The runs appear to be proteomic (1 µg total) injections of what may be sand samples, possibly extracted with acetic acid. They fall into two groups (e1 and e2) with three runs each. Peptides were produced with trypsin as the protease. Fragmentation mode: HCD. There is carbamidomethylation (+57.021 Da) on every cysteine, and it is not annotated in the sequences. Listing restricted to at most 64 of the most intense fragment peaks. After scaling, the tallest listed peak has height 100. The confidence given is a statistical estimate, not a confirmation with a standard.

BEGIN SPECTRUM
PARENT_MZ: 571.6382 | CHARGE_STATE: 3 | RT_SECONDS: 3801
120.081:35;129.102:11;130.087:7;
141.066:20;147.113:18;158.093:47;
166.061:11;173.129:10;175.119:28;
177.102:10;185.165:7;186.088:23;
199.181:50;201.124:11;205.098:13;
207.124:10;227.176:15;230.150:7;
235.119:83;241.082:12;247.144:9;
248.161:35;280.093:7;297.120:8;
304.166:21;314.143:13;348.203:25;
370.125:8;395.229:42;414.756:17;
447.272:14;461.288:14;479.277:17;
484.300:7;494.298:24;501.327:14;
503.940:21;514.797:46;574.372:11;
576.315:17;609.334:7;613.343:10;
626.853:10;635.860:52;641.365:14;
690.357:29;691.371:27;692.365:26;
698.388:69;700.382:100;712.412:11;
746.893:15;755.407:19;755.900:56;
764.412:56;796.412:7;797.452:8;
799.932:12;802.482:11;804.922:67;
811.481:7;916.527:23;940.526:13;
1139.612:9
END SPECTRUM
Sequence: NAQEELAEVVEGLRR, probability 99%
Matched intensity: 41%; Cleavages seen: 9 of 14; Observed mass: 1711.893 Da
Fragment matches: y(1) +R 175.119, y(4) +GLR 501.327, y(7) 2+ +VVE 414.756, y(8) 2+ +E 479.277, y(9) 2+ +A 514.797, y(11) 2+ +EL 635.860, y(12) 2+ +E 700.382, y(13) 2+ +Q 764.412, y(14) 2+ +A 799.932, b(2) +NA 186.088, b(3) +Q 314.143, y(4)-NH3 484.300, y(5)-NH3 613.343, y(6)-NH3 712.412, y(7)-NH3 811.481, y(8)-NH3 940.526, y(11)-H2O 2+ 626.853, y(12)-H2O 2+ 691.371, y(13)-H2O 2+ 755.407, y(13)-NH3 2+ 755.900, b(3)-NH3 297.120, a(2) 158.093
Another precursor seems to contribute: LLPHIVENVGFVFTK/3 at m/z 571.66, with y(1) 147.113, b(2) 227.176, y(2) 248.161, y(3) 395.229, b(4) 461.288, y(4) 494.298, b(5) 574.372, y(5) 641.365, y(6) 698.388, y(7) 797.452, b(7) 802.482, b(8) 916.527, y(10) 1139.612